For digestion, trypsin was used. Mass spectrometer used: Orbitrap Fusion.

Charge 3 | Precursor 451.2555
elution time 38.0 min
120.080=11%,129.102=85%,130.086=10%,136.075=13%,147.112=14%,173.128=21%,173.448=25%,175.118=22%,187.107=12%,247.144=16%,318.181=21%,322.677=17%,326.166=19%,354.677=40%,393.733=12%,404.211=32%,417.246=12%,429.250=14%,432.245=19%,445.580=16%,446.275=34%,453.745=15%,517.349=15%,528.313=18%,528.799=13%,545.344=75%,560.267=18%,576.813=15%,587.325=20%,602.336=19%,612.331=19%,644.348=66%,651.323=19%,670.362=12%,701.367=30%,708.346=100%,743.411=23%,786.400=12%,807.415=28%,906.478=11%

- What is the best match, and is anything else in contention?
  KAFVVVGGGSM(+15.99)KR, 0.99

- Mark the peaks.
  y_1 = 175.118 | y_6 = 651.323 | y_6 2+ = 326.166 | y_7 = 708.346 | y_7 2+ = 354.677 | y_8 = 807.415 | y_8 2+ = 404.211 | y_9 = 906.478 | y_9 2+ = 453.745 | y_11 2+ = 576.813 | y_12 2+ = 612.331 | b_4 = 446.275 | b_5 = 545.344 | y_6-CH4SO = 587.325 | y_7-CH4SO = 644.348 | y_7-CH4SO 2+ = 322.677 | y_8-CH4SO = 743.411 | b_4-NH3 = 429.250 | b_5-NH3 = 528.313 | a_5 = 517.349 | parent-NH3 3+ = 445.580 | int. FV = 247.144 | int. AFV = 318.181 | int. AFVV = 417.246 | F immonium = 120.080

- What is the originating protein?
  Alcohol dehydrogenase class IV (ABID13_000477, A0A3E2VK13, Enterocloster citroniae), residues 26 to 38; number of other genes with the same peptide: 1.

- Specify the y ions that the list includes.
  y1, y6, y7, y8, y9, y11 and y12.

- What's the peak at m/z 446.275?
  Peak m/z 446.275 -> b_4: the first 4 residues (KAFV), charge 1+.